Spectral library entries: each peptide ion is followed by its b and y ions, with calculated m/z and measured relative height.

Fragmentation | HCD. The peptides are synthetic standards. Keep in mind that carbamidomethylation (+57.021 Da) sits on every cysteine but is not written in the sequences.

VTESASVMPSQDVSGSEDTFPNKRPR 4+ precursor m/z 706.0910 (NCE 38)
175.119 15 y1
201.123 29 b2
272.172 35 y2
330.166 6 b3
339.198 1 y8 3+
384.235 27 y6 2+
417.198 6 b4
428.273 4 y3
457.770 10 y7 2+
488.235 5 b5
508.293 75 y8 2+
556.368 5 y4
565.807 22 y9 2+
575.267 9 b6
630.328 10 y10 2+
670.411 3 y5
672.996 6 y18 3+
673.844 11 y11 2+
674.336 15 b7
702.355 42 y12 2+
745.871 100 y13 2+
767.464 18 y6
795.405 54 y14 2+
805.376 4 b8
831.399 2 y23 3+
852.919 39 y15 2+
914.532 5 y7
916.948 15 y16 2+
960.464 28 y17 2+
1008.990 47 y18 2+
1015.580 15 y8
1074.511 8 y19 2+
1124.045 2 y20 2+
1130.607 2 y9
1167.561 2 y21 2+
1490.735 2 y13

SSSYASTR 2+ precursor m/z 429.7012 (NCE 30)
175.071 26 b2
175.119 13 y1
262.103 1 b3
276.167 5 y2
299.153 5 y5 2+
342.669 1 y6 2+
363.199 34 y3
434.236 99 y4
597.299 53 y5
684.331 100 y6
771.363 9 y7

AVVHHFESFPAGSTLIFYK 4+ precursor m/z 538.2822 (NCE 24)
147.113 19 y1
171.113 20 b2
285.668 8 y4 2+
310.176 18 y2
342.210 9 y5 2+
384.526 10 b10 3+
408.205 9 b11 3+
454.225 18 b8 2+
457.245 56 y3
527.759 96 b9 2+
570.329 100 y4
576.285 16 b10 2+
611.804 34 b11 2+
640.315 43 b12 2+
683.413 40 y5
683.831 18 b13 2+
734.354 14 b14 2+
784.460 18 y6
928.514 15 y8
1054.510 33 b9

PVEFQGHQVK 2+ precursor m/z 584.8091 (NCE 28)
147.113 14 y1
197.128 53 b2
246.181 8 y2
326.171 35 b3
374.240 10 y3
422.227 4 y7 2+
462.222 27 b8 2+
473.239 9 b4
486.749 17 y8 2+
511.299 4 y4
511.756 4 b9 2+
536.283 25 y9 2+
568.320 24 y5
601.298 8 b5
696.379 20 y6
795.378 4 b7
843.447 44 y7
923.437 9 b8
972.490 100 y8
1022.505 11 b9
1071.558 26 y9

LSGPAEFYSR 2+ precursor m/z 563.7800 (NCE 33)
175.119 29 y1
201.123 21 b2
258.145 2 b3
262.151 12 y2
355.198 3 b4
425.214 29 y3
435.211 100 y7 2+
463.722 27 y8 2+
507.238 5 y9 2+
572.283 77 y4
701.325 59 y5
772.362 56 y6
869.415 29 y7
926.437 67 y8
1013.469 55 y9

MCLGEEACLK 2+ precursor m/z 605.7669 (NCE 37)
147.113 19 y1
260.197 22 y2
292.078 93 b2
405.162 5 b3
420.228 59 y3
491.265 46 y4
540.247 1 y9 2+
620.307 29 y5
720.269 1 b6
749.350 14 y6
806.371 100 y7
919.455 56 y8
1079.486 13 y9

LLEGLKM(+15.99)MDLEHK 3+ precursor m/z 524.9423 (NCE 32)
147.113 11 y1
227.175 40 b2
284.172 37 y2
413.214 5 y3
524.252 16 y8 2+
526.298 22 y4
580.794 5 y9 2+
609.305 43 y10 2+
641.325 13 y5
673.826 100 y11 2+
730.368 55 y12 2+
772.366 15 y6
919.401 20 y7
1047.496 10 y8
1047.521 10 b9